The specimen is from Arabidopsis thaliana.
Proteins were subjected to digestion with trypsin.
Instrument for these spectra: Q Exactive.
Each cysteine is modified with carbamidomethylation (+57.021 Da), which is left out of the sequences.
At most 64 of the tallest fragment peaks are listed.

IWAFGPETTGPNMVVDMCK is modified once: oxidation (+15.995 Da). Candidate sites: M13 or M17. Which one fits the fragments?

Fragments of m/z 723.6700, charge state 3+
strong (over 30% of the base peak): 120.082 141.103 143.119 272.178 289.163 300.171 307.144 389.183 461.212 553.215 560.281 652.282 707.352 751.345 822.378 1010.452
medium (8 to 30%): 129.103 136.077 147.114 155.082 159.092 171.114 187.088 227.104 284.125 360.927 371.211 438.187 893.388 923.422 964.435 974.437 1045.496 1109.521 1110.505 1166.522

Localized to M13: IWAFGPETTGPNM[+15.9949]VVDMCK. On the basis of y4 at 553.215, y5 at 652.282 and y6 at 751.345, the site that fits is M13, not M17.

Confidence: 0.99
Ion assignments: 461.212: internal M[+15.9949]VVD | 300.171: b2 | 652.282: y5 | 120.082: F immonium | 553.215: y4 | 272.178: a2 | 751.345: y6 | 307.144: y2 | 438.187: y3 | 371.211: b3 | 147.114: y1 | 1166.522: y10 | 129.103: y1-H2O | 284.125: internal GPE | 159.092: W immonium